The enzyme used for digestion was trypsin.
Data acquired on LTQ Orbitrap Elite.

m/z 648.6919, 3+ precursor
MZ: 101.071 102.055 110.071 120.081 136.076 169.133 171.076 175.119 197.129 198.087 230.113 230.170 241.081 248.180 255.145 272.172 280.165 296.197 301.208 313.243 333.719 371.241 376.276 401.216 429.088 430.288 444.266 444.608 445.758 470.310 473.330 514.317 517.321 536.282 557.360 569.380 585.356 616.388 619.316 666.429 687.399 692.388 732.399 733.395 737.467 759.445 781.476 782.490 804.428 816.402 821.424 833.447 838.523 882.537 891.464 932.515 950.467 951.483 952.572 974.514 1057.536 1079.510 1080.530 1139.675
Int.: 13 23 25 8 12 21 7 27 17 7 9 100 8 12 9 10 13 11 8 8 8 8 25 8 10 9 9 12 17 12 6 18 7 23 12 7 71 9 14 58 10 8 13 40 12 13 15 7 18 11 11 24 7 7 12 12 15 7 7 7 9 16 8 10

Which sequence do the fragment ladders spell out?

The neutral mass of the precursor (m/z 648.6919, 3+) is 1943.054 Da.

Series: y; read from: C-terminus; start: water plus a proton (19.018):
y1 175.119: +156.101 = R
y2 272.172: +97.053 = P
y3 371.241: +99.069 = V
y4 470.310: +99.069 = V
y5 569.380: +99.070 = V
y6 666.429: +97.049 = P
y7 737.467: +71.038 = A
y8 838.523: +101.056 = T
y9 952.572: +114.049 = N
The gap from the last y ion to the whole peptide (MH+) is 991.49, which corresponds to residues not identified by this step

b series | from N-terminus | start H+ (1.007):
b2 430.288: +429.281 = possibly L/I + S, or T + V, after taking off the terminal +229.16
b3 517.321: +87.033 = S
b5 733.395: +216.074 = possibly D + T, or E + S
b6 804.428: +71.033 = A
b7 891.464: +87.036 = S

Between the cleavages of b 891.464 and y 952.572, by the precursor mass: 101.03 = T

Together the steps give <gap 429.281>S<gap 216.074>ASTNTAPVVVPR, with each open stretch written as its mass.

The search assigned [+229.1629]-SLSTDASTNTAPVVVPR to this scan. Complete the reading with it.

- [+229.1629]-SL: calculated 429.279, observed 429.281
- TD: calculated 216.075, observed 216.074
The whole peptide comes to 1943.053 Da, against 1943.054 measured.

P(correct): 99%
Peak assignments: 175.12 is y1, 230.17 is cleaved tag, 255.15 is y2-17, 272.17 is y2, 296.20 is internal-PVV, 333.72 is y6^2, 371.24 is y3, 430.29 is b2, 470.31 is y4, 517.32 is b3, 569.38 is y5, 666.43 is y6, 733.40 is b5, 737.47 is y7, 804.43 is b6, 838.52 is y8, 891.46 is b7, 952.57 is y9, 974.51 is b8-18